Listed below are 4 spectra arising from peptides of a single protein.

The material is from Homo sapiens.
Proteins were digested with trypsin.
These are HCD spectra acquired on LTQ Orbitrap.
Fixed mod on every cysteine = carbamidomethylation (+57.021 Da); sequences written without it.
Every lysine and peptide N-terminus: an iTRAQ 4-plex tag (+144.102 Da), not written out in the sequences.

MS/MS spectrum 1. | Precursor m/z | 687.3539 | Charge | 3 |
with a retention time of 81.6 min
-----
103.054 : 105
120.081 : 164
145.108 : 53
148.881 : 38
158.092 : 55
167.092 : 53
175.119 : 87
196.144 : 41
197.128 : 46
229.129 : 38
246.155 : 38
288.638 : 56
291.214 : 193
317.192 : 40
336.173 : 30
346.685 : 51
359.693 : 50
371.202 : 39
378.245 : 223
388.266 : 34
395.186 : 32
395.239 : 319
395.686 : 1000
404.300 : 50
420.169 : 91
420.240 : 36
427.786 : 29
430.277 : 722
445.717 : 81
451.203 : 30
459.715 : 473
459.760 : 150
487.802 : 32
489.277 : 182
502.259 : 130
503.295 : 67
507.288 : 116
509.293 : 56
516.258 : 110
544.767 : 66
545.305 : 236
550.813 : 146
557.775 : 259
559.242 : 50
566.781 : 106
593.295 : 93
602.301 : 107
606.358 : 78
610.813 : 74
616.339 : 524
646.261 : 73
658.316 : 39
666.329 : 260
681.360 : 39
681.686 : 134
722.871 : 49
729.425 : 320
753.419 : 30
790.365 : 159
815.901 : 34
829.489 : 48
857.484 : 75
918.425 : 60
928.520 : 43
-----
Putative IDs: {"CDRVDQLTAQLADLAAR": "highly likely"}
Peak labels: 145.11 (cleaved tag); 158.09 (y1-NH3); 175.12 (y1); 229.13 (y2-NH3); 246.16 (y2); 288.64 (b3²⁺); 317.19 (y3); 371.20 (internal DRV); 395.69 (b5²⁺); 420.17 (b2); 420.24 (y8-H2O²⁺); 430.28 (y4); 451.20 (b6-NH3²⁺); 459.72 (b6²⁺); 516.26 (b7²⁺); 545.31 (y5); 557.78 (b8-H2O²⁺); 559.24 (b3-NH3); 566.78 (b8²⁺); 593.30 (b9-H2O²⁺); 602.30 (b9²⁺); 616.34 (y6); 658.32 (b4-NH3); 666.33 (b10²⁺); 681.36 (precursor-H2O³⁺); 681.69 (precursor-NH3³⁺); 722.87 (b11²⁺); 729.43 (y7); 790.37 (b5); 815.90 (b13²⁺); 857.48 (y8); 918.43 (b6); 928.52 (y9)

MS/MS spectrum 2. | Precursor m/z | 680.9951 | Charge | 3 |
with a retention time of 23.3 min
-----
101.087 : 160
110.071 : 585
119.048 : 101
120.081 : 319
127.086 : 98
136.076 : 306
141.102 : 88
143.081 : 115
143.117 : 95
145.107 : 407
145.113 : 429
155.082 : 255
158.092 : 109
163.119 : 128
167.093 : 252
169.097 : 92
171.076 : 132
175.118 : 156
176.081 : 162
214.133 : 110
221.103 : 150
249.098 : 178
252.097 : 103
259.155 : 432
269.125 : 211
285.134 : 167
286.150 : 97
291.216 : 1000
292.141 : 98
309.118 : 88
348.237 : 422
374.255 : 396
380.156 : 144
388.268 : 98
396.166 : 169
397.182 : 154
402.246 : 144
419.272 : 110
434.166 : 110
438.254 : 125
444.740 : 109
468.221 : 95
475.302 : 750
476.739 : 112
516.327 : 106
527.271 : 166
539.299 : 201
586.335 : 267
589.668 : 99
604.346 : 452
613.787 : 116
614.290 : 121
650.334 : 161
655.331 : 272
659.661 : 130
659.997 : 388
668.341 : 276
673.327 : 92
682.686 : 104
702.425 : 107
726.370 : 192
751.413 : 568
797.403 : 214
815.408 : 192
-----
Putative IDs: {"NPGNQAAYEHFETM[+15.9949]K": "almost certain"}
Peak labels: 110.07 (immonium H); 120.08 (immonium F); 136.08 (immonium Y); 259.16 (b1); 269.13 (internal PGN); 291.22 (y1); 374.26 (y2-CH4SO); 397.18 (internal PGNQ); 438.25 (y2); 444.74 (y6-CH4SO²⁺); 468.22 (y6-NH3²⁺); 475.30 (y3-CH4SO); 476.74 (y6²⁺); 527.27 (b4); 539.30 (y3); 604.35 (y4-CH4SO); 613.79 (b10²⁺); 614.29 (b10²⁺ 13C); 650.33 (y4-H2O); 655.33 (b5); 659.66 (precursor-CH4SO³⁺); 668.34 (y4); 726.37 (b6); 751.41 (y5-CH4SO); 797.40 (b7); 815.41 (y5)

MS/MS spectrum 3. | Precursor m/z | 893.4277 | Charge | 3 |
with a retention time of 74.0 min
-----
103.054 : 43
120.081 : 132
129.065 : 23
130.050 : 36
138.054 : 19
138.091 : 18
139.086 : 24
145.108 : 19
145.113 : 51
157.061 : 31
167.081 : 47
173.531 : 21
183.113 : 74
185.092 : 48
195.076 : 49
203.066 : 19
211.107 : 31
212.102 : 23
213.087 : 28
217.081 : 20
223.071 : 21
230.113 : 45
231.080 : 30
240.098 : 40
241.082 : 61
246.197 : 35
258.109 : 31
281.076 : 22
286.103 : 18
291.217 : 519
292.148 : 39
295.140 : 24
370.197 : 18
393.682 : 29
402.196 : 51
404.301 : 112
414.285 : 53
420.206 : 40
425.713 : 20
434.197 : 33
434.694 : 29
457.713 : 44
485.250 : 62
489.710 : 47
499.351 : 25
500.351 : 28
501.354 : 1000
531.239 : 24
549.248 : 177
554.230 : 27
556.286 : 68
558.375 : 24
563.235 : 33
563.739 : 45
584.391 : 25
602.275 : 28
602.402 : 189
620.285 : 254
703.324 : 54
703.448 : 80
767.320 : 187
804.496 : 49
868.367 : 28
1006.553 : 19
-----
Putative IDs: {"M[+15.9949]QEAM[+15.9949]TQEVSDVFSDTTTPIK": "almost certain"}
Peak labels: 120.08 (immonium F); 203.07 (internal SD); 212.10 (internal TQ-H2O); 217.08 (internal DT); 230.11 (internal TQ); 240.10 (internal QE-H2O); 258.11 (internal QE); 291.22 (y1); 292.15 (b1); 402.20 (b2-H2O); 404.30 (y2); 420.21 (b2); 485.25 (b3-CH4SO); 501.35 (y3); 531.24 (b3-H2O); 549.25 (b3); 556.29 (b4-CH4SO); 584.39 (y4-H2O); 602.28 (b4-H2O); 602.40 (y4); 620.29 (b4); 703.32 (b5-CH4SO); 703.45 (y5); 767.32 (b5); 804.50 (y6); 868.37 (b6); 1006.55 (y8)

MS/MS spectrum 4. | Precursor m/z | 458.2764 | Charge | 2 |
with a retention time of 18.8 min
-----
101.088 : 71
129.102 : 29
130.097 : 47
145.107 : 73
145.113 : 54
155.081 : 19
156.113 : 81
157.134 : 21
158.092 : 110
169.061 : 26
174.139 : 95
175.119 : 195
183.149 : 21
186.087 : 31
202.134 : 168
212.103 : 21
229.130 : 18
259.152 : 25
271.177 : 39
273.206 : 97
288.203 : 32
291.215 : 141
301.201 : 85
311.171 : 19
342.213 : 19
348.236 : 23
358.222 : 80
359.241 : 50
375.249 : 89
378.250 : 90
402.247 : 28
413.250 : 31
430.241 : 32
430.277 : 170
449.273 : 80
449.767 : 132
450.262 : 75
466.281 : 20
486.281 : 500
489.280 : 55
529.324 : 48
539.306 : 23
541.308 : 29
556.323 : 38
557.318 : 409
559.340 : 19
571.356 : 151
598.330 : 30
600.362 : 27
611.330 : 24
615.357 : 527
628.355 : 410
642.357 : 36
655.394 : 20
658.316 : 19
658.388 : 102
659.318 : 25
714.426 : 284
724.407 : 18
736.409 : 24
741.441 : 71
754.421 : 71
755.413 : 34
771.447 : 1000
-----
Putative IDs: {"GVGQAAIR": "almost certain"}
Peak labels: 158.09 (y1-NH3); 174.14 (a1); 175.12 (y1); 186.09 (internal GQ); 202.13 (b1); 271.18 (y2-NH3); 273.21 (a2); 288.20 (y2); 301.20 (b2); 342.21 (y3-NH3); 358.22 (b3); 359.24 (y3); 413.25 (y4-NH3); 430.28 (y4); 449.27 (precursor-H2O²⁺); 449.77 (precursor-NH3²⁺); 486.28 (b4); 529.32 (a5); 539.31 (b5-H2O); 541.31 (y5-NH3); 557.32 (b5); 598.33 (y6-NH3); 600.36 (a6); 611.33 (b6-NH3); 615.36 (y6); 628.36 (b6); 714.43 (y7); 724.41 (b7-NH3); 741.44 (b7)

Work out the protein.
Vinculin (VCL, P18206).

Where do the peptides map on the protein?
GVGQAAIR (513-520), CDRVDQLTAQLADLAAR (545-561), MQEAMTQEVSDVFSDTTTPIK (587-607), NPGNQAAYEHFETMK (685-699).

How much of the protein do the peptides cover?
The peptides cover 61 of the 1134 residues, i.e. 5%.